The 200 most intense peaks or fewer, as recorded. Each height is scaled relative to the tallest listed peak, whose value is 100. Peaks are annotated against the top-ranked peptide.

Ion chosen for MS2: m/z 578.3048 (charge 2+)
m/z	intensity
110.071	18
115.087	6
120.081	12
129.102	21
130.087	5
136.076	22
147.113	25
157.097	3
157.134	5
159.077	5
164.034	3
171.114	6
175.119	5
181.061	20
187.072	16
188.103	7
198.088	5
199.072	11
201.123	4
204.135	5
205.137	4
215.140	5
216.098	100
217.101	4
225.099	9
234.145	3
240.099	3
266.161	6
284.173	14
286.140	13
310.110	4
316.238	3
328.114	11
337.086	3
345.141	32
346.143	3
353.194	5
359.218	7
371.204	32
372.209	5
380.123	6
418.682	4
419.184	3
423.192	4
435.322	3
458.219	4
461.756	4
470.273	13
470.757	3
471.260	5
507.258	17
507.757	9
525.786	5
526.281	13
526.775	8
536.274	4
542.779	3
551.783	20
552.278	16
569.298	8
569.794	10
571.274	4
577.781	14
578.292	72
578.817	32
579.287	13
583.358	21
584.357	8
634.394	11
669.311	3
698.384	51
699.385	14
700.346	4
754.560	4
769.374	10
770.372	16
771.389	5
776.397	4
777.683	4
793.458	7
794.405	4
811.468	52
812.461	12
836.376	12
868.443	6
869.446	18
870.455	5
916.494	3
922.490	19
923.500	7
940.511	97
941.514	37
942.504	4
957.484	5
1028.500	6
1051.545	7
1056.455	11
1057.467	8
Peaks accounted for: y1 +K = 147.113, y2 +H = 284.173, y3 +S = 371.204, y4 +V = 470.273, y5 +L = 583.358, y6 +D = 698.384, y7 +L = 811.468, y8 +E = 940.511, y8++ = 470.757, b2 +SQ = 216.098, b3 +E = 345.141, y1-H2O = 129.102, y1-NH3 = 130.087, y2-H2O = 266.161, y3-H2O = 353.194, y7-H2O = 793.458, y8-H2O++ = 461.756, y9-NH3 = 1051.545, y9-H2O++ = 525.786, y9-NH3++ = 526.281, b2-H2O = 198.088, b2-NH3 = 199.072, b3-NH3 = 328.114, b6-NH3 = 669.311, a2 = 188.103, parent-H2O++ = 569.298, parent-NH3++ = 569.794, internal SH = 225.099, imm(H) = 110.071, b2 13C = 217.101, b3 13C = 346.143, y3 13C = 372.209, y5 13C = 584.357, y6 13C = 699.385, y8 13C = 941.514
Leading candidate: SQELDLVSHK
Posterior probability: 0.99
PTMs: none
Molecular formula: C49H82N14O18
Mass error: +1.6 ppm
Share of listed intensity explained: 54%
Backbone bonds with an ion: 8 of 9
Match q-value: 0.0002
Protein match: Nucleobindin-2 (Nucb2, P81117)
Order taken from the database: S1-Q2

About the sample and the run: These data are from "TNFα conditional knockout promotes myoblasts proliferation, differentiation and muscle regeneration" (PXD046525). Sample organism: Mus musculus. Recorded for this sample: material: primary myoblasts; genotype: floxed control (Tnf flox); time: 2 days differentiation; extract: cytoplasmic protein fraction. Protease for the digest: trypsin. Instrument: Orbitrap Exploris 480 (fragmentation by HCD).